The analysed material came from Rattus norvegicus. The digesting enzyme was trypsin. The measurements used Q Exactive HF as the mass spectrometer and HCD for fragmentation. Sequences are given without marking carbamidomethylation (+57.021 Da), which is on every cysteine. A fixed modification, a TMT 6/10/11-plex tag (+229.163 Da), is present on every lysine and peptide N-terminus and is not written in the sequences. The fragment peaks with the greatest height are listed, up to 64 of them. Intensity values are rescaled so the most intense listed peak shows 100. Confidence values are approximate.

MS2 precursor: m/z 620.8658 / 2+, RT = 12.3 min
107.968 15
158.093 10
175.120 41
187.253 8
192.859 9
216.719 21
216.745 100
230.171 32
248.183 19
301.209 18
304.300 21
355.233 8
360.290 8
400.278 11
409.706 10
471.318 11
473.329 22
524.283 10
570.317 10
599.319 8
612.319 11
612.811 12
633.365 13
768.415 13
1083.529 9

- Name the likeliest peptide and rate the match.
  1) AVAHCPK	98%

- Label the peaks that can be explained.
  230.171: intact tag, 301.209: b1+, 400.278: b2+, 471.318: b3+, 473.329: y2+, 633.365: y3+, 768.415: b5+